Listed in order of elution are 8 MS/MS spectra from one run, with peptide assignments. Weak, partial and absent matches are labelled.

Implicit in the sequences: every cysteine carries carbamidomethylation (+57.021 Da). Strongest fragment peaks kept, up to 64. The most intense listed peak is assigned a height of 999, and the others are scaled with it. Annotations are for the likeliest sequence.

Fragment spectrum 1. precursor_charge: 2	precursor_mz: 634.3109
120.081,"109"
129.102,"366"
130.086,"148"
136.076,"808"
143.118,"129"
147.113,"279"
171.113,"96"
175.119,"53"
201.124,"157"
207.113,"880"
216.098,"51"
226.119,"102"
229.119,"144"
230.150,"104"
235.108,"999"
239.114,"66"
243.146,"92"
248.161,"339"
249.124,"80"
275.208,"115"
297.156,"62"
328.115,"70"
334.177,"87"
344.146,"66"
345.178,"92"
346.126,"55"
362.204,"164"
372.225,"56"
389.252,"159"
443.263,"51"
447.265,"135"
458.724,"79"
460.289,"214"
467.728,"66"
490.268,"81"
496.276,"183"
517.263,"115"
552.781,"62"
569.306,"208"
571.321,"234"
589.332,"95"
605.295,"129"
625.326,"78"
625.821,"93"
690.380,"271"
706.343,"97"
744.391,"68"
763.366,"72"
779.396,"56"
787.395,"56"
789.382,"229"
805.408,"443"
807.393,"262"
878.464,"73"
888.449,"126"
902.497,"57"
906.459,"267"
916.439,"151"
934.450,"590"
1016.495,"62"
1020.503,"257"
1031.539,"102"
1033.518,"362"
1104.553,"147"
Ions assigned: none
Interpretation: unidentified

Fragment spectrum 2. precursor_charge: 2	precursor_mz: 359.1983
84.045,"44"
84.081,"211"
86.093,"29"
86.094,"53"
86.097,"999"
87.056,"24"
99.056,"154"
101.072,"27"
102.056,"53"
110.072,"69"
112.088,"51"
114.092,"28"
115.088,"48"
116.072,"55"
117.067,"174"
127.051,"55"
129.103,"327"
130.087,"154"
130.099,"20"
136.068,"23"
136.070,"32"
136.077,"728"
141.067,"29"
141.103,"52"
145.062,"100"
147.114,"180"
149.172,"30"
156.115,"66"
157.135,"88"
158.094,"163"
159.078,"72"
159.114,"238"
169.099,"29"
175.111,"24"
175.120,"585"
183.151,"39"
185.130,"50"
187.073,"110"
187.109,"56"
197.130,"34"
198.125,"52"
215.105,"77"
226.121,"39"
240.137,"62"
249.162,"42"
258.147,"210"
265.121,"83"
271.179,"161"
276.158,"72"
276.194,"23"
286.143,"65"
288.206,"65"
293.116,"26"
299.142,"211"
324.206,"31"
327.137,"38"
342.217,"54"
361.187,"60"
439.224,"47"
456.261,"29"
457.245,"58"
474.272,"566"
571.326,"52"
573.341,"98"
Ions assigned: 175.120 is y(1) +R | 288.206 is y(2) +L | 474.272 is y(4) +DA | 573.341 is y(5) +V | 145.062 is b(2) +GS | 158.094 is y(1)-NH3 | 271.179 is y(2)-NH3 | 342.217 is y(3)-NH3 | 456.261 is y(4)-H2O | 457.245 is y(4)-NH3 | 127.051 is b(2)-H2O | 226.121 is b(3)-H2O | 117.067 is a(2) | 157.135 is AL-CO internal | 159.078 is DA-CO internal | 159.114 is SV-CO internal | 169.099 is SV-H2O internal | 185.130 is AL internal | 187.073 is DA internal | 187.109 is SV internal | 215.105 is VD internal | 286.143 is VDA internal | 86.097 is immonium L/I | 112.088 is immonium R-NH3
Interpretation: GSVDALR (low, 50%)

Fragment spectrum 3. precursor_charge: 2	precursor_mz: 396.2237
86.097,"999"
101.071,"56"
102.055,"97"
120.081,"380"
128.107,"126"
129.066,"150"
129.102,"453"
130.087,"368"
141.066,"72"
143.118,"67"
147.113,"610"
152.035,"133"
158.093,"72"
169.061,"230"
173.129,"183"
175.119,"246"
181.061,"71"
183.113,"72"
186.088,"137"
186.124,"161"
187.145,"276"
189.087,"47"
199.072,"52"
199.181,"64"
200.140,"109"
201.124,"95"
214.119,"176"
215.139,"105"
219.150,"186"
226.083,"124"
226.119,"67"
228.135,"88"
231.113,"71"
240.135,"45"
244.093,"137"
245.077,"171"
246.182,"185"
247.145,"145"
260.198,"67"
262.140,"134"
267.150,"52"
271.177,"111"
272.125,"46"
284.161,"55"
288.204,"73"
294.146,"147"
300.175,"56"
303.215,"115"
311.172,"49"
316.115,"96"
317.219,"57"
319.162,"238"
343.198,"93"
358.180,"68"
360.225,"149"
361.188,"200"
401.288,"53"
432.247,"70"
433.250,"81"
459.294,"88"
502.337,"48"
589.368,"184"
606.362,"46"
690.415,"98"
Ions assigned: 147.113 is y(1) +K | 246.182 is y(2) +V | 360.225 is y(3) +N | 459.294 is y(4) +V | 606.362 is y(5) +F | 186.088 is b(2) +GQ | 129.102 is y(1)-H2O | 130.087 is y(1)-NH3 | 343.198 is y(3)-NH3 | 169.061 is b(2)-NH3 | 158.093 is a(2) | 361.188 is FVN internal | 101.071 is immonium Q | 120.081 is immonium F
Interpretation: GQFVNVK (high, 90%)
Modified residues: none | Molecular formula: C36H58N10O10 | Mass error: -1.1 ppm | Bonds covered: 5 of 6 | Source protein: tRNA-2-methylthio-N(6)-dimethylallyladenosine synthase (miaB, D5RBI2) | Species: Fusobacterium nucleatum | Order taken from the database: G1-Q2
Probably co-isolated: VTSTILR, charge 2, m/z 395.25; its peaks: 175.119 is y(1) | 201.124 is b(2) | 288.204 is y(2) | 401.288 is y(3) | 502.337 is y(4) | 589.368 is y(5) | 690.415 is y(6)

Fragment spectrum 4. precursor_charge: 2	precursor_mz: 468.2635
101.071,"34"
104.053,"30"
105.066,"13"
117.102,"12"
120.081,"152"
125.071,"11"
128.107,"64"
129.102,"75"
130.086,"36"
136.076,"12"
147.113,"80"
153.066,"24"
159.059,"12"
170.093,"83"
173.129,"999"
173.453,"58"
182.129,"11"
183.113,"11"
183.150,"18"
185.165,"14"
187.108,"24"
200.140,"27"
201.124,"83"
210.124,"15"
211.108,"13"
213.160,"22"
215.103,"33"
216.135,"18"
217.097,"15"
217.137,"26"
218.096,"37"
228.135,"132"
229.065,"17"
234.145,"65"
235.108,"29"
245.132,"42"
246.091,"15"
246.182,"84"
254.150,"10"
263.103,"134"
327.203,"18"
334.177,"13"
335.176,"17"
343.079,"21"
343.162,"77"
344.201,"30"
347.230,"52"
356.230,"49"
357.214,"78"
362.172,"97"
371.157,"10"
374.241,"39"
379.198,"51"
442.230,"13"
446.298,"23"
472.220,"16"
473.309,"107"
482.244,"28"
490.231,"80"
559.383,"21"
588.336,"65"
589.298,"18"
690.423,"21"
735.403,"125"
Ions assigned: 147.113 is y(1) +K | 246.182 is y(2) +V | 374.241 is y(3) +Q | 473.309 is y(4) +V | 588.336 is y(5) +D | 735.403 is y(6) +F | 201.124 is b(2) +SI | 129.102 is y(1)-H2O | 130.086 is y(1)-NH3 | 356.230 is y(3)-H2O | 357.214 is y(3)-NH3 | 183.113 is b(2)-H2O | 173.129 is a(2) | 187.108 is DV-CO internal | 200.140 is VQ-CO internal | 215.103 is DV internal | 228.135 is VQ internal | 235.108 is FD-CO internal | 263.103 is FD internal | 327.203 is VQV internal | 343.162 is DVQ internal | 362.172 is FDV internal | 442.230 is DVQV internal | 490.231 is FDVQ internal | 101.071 is immonium Q | 120.081 is immonium F
Interpretation: SIFDVQVK (high, 95%)
Modified residues: none | Molecular formula: C43H70N10O13 | Mass error: +0.1 ppm | Bonds covered: 6 of 7 | Order taken from the database: S1-I2

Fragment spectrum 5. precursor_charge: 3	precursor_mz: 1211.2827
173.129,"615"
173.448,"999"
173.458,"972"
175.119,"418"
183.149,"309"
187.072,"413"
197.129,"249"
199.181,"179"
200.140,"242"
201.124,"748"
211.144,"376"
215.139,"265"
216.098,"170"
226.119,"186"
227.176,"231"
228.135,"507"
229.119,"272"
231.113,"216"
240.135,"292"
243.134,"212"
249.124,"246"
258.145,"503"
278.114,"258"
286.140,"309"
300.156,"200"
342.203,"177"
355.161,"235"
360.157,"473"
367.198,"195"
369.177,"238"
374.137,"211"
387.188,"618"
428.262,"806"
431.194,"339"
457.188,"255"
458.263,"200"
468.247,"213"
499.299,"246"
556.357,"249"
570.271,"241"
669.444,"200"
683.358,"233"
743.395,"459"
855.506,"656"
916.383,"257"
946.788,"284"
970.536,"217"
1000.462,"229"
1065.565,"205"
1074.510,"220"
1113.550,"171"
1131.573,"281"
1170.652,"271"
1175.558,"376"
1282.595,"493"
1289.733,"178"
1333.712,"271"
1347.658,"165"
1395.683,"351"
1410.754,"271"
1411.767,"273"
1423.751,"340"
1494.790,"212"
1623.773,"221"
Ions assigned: 175.119 is y(1) +R | 428.262 is y(4) +PGV | 556.357 is y(5) +K | 669.444 is y(6) +I | 855.506 is y(8) +GE | 201.124 is b(2) +SI | 258.145 is b(3) +G | 387.188 is b(4) +E | 1065.565 is y(19)-NH3²⁺ | 240.135 is b(3)-H2O | 369.177 is b(4)-H2O | 468.247 is b(5)-H2O | 173.129 is a(2) | 286.140 is GEV internal | 300.156 is IGE internal | 360.157 is PFD internal | 431.194 is PFDA internal | 457.188 is PCGAA internal | 570.271 is PCGAAL internal
Interpretation: SIGEVPFDAPCGAALLLM(ox)NNNVYSINGEIKPGVR (low, 60%)
Probably co-isolated: LIDGETGIDLITSYDTTDQPVR, charge 2, m/z 1211.60; its peaks: 227.176 is b(2) | 342.203 is b(3) | 499.299 is y(4) | 1282.595 is y(11) | 1395.683 is y(12)

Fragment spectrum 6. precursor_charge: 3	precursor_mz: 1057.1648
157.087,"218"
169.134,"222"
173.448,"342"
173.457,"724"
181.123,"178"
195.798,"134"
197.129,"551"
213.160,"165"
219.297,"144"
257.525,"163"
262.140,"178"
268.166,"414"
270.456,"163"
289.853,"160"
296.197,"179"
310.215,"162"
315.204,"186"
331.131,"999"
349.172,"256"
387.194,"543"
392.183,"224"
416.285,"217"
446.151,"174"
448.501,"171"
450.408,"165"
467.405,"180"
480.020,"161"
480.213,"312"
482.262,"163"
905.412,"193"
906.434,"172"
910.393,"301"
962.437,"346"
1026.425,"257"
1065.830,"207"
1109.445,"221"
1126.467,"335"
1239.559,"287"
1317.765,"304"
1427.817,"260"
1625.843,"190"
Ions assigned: none
Interpretation: not identified

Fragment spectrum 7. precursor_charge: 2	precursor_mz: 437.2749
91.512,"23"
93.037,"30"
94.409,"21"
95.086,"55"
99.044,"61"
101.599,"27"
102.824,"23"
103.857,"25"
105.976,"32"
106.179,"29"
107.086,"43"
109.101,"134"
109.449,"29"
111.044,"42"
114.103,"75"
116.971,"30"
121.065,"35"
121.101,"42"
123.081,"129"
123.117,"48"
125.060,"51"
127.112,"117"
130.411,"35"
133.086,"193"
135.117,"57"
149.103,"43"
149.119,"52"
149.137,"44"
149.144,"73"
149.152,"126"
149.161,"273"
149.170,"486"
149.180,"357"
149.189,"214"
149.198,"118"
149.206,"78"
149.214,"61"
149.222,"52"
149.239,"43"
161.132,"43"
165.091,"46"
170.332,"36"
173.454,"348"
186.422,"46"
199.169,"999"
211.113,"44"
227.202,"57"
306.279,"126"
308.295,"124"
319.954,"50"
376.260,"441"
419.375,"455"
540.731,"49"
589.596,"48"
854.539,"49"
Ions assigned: none
Interpretation: no confident match

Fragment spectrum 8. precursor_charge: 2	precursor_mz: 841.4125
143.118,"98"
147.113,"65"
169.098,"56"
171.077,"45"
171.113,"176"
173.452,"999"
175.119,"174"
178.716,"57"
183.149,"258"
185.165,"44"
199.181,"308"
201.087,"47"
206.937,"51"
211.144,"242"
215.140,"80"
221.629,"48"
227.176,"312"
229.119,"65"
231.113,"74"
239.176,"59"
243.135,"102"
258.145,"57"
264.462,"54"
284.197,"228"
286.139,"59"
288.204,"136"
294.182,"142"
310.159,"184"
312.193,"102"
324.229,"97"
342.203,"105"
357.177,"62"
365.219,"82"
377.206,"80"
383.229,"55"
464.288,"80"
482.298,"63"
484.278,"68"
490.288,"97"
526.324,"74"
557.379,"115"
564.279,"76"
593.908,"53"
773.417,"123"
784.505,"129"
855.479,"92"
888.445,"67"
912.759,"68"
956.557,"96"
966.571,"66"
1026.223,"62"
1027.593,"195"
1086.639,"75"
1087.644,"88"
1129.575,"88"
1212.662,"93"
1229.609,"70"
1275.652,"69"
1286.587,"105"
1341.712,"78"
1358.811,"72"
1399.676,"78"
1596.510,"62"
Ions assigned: none
Interpretation: no peptide assigned

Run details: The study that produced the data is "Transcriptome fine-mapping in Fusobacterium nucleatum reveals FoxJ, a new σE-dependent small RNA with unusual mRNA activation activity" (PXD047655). The sample analysed here came from Fusobacterium nucleatum subsp. nucleatum ATCC 23726. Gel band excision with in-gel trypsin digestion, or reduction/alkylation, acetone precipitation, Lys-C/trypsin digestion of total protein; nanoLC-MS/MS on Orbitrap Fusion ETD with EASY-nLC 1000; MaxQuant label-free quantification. Conditions of this sample: strain: ATCC 23726; material: cells; genome: NZ_CP028109.1. Proteins were proteolysed with trypsin. The measurements used Orbitrap Fusion as the mass spectrometer and HCD for fragmentation.